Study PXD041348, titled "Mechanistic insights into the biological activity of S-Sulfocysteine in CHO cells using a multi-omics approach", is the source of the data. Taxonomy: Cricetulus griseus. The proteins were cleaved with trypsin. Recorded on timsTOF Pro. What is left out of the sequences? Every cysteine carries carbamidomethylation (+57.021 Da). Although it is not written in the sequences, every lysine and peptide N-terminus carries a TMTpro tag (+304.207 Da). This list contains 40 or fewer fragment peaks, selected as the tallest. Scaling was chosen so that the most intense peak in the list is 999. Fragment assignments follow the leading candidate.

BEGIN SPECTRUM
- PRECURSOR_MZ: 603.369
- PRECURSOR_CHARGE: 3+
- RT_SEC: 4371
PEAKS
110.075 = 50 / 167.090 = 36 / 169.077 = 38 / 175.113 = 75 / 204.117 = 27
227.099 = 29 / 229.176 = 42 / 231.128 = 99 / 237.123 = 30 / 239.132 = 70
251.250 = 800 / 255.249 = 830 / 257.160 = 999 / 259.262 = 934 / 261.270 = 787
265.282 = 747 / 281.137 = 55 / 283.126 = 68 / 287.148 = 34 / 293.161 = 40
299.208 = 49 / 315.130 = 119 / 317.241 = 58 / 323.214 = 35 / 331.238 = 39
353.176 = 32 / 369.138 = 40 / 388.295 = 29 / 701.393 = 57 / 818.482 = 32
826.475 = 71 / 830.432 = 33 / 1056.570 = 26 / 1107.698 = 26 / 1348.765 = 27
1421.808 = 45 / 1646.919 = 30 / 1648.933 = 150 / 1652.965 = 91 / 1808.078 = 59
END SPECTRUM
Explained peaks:
257.160,y2-NH3
701.393,y6
830.432,y7
1107.698,b4
1421.808,b7
1808.078,precursor
Sequence: QLKEEQGLVR
Posterior probability: 0.90
Modified residues: only the fixed ones
Chemical formula: C67[13C]14H140N18[15N]4O23
Bonds covered: 3 of 9
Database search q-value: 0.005
Protein's organism: Cricetulus griseus
Measured neutral mass: 1807.085 Da
Order taken from the database: Q1-K3, E5-G7, L8-R10